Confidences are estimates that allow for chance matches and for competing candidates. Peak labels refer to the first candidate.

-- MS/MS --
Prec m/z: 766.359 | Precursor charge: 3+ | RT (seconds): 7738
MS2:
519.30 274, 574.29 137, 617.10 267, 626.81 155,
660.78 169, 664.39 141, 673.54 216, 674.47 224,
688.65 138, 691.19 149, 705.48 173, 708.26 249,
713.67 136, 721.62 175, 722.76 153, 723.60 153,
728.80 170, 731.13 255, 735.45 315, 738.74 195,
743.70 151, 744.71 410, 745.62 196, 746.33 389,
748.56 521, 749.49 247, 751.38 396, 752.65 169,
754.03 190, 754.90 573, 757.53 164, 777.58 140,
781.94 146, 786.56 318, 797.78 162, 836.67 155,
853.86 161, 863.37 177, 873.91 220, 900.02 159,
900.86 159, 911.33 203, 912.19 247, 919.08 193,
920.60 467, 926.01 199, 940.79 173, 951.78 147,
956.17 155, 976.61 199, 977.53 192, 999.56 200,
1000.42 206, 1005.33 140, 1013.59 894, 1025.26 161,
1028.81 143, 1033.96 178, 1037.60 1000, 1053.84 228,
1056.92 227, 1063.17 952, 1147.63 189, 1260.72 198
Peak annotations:
y5 664.39
y8 +PYL 1037.60
y11++ +QHI 708.26
y12++ +F 781.94
y13++ +Y 863.37
y14++ +N 920.60
y15++ +A 956.17
y16++ +D 1013.59
y17++ +V 1063.17
b6 735.45
b9 +FQH 1147.63
b9++ 574.29
ID: (+43.01)-EVDANYFQHIPYLEQEMK [leaning, 80%]

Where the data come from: The sample under study is from Bacillus subtilis subsp. subtilis str. 168. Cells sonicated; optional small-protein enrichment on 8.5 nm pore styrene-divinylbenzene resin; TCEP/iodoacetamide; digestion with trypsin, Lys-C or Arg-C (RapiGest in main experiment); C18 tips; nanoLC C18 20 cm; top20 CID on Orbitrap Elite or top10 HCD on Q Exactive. Experimental condition: strain: 168 trp+; material: cells; extract: Lys-C digest; method: LTQ Orbitrap Elite, CID. Enzymatic digestion was performed using trypsin. Spectra were acquired by CID fragmentation. The fragment scans are low resolution (about ±0.5 m/z).